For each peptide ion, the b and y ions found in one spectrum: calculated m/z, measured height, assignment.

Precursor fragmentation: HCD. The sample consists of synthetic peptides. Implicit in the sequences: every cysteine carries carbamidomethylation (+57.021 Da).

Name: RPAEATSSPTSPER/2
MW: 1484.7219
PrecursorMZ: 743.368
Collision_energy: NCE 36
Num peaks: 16
175.119 100 y1
401.214 28 y3
454.241 13 b4
686.347 12 y6
713.358 26 b7
773.379 11 y7
800.390 38 b8
860.411 28 y8
961.458 12 y9
998.490 13 b10
1032.496 36 y10
1085.522 44 b11
1161.538 15 y11
1232.575 42 y12
1311.618 33 b13
1329.628 89 y13

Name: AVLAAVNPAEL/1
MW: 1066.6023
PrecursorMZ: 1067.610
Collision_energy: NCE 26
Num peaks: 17
171.113 3 b2
261.145 3 y2
284.197 14 b3
332.182 2 y3
355.234 41 b4
426.271 100 b5
429.234 77 y4
525.340 78 b6
543.277 67 y5
639.382 53 b7
642.346 6 y6
713.383 5 y7
736.435 6 b8
784.420 6 y8
807.472 9 b9
897.504 4 y9
936.515 14 b10

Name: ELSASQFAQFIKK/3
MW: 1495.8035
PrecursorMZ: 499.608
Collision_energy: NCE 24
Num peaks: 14
147.113 2 y1
243.134 3 b2
275.208 3 y2
367.732 1 y6^2
441.266 5 y7^2
505.295 7 y8^2
535.360 2 y4
548.811 61 y9^2
584.330 32 y10^2
627.846 100 y11^2
663.419 3 y5
684.388 2 y12^2
734.456 4 y6
881.524 7 y7

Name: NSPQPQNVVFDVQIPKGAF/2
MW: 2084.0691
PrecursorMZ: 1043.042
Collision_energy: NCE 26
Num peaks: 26
202.082 2 b2
299.135 5 b3
422.240 2 y4
427.194 18 b4
519.293 86 y5
632.377 12 y6
652.305 3 b6
760.435 6 y7
829.949 39 y15^2
859.504 7 y8
865.416 7 b8
942.504 100 y17^2
960.502 4 b18^2
964.485 5 b9
974.531 8 y9
986.020 9 y18^2
1111.553 3 b10
1121.599 13 y10
1220.667 16 y11
1226.580 2 b11
1319.736 5 y12
1325.648 4 b12
1433.779 5 y13
1453.707 4 b13
1566.791 8 b14
1658.890 29 y15

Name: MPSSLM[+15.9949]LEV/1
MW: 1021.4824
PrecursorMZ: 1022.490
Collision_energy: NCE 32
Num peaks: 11
229.101 19 b2
247.129 6 y2
316.133 24 b3
360.213 9 y3
403.165 40 b4
507.248 17 y4
516.249 53 b5
663.284 100 b6
776.368 41 b7
891.449 26 y8
905.411 46 b8

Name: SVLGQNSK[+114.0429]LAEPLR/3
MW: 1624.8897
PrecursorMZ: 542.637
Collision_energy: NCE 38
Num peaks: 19
175.119 27 y1
187.108 42 b2
193.132 2 y3^2
288.203 4 y2
300.192 3 b3
385.256 98 y3
470.782 2 y7^2
514.298 45 y4
571.320 1 y9^2
585.336 100 y5
635.349 2 y10^2
663.860 6 y11^2
686.347 1 b7
698.420 88 y6
720.402 2 y12^2
940.557 16 y7
1027.589 27 y8
1141.632 22 y9
1326.712 2 y11

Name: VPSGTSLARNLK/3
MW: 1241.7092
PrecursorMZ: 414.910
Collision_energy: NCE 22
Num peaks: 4
197.128 6 b2
480.285 8 y9^2
523.801 60 y10^2
572.328 100 y11^2

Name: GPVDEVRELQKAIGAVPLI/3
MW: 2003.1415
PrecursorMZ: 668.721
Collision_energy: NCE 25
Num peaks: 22
132.102 29 y1
155.081 9 b2
245.186 12 y2
254.150 11 b3
342.239 100 y3
369.177 5 b4
498.219 3 b5
597.288 3 b6
626.338 4 b11^2
661.857 8 b12^2
718.399 7 b13^2
746.910 4 b14^2
753.389 5 b7
782.428 28 b15^2
831.962 97 b16^2
876.007 1 y16^2
880.489 3 b17^2
882.432 4 b8
937.031 13 b18^2
995.516 12 b9
1123.574 21 b10
1251.669 1 b11